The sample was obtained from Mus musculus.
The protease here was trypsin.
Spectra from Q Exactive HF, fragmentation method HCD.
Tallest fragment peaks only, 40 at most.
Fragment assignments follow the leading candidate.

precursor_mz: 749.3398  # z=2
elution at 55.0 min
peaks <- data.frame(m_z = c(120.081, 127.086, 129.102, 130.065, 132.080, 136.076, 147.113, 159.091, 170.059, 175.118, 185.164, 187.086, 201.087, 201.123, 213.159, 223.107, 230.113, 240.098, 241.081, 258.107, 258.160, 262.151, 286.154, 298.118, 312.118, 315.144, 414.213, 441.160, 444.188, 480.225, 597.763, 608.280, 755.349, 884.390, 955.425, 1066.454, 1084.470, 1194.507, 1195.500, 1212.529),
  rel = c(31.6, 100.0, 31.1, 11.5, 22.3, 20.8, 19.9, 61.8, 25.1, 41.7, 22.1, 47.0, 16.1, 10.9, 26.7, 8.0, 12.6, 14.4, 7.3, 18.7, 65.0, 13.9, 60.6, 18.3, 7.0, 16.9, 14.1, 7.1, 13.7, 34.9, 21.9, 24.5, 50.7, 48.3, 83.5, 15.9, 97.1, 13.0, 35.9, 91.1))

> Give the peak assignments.
175.118 (y1+), 262.151 (y2+), 480.225 (y4+), 608.280 (y5+), 755.349 (y6+), 884.390 (y7+), 955.425 (y8+), 1084.470 (y9+), 1212.529 (y10+), 286.154 (b2+), 414.213 (b3+), 1066.454 (y9-H2O+), 1195.500 (y10-NH3+), 597.763 (y10-H2O++), 258.160 (a2+), 201.087 (internal EA), 230.113 (internal QE-CO), 240.098 (internal QE-H2O), 258.107 (internal QE), 315.144 (internal WQ), 444.188 (internal WQE), 120.081 (immonium F), 159.091 (immonium W)

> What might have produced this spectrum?
VWQEAEFQSMSR (99%)

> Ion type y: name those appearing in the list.
y1, y2, y4, y5, y6, y7, y8, y9 and y10.

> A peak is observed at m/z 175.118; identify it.
At m/z 175.118 the ion is y1+, which denotes the last residue (R), charge 1+.

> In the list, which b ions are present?
b2 and b3.

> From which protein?
Centrosome-associated protein 350 (Cep350, E9Q309), residues 350 to 361.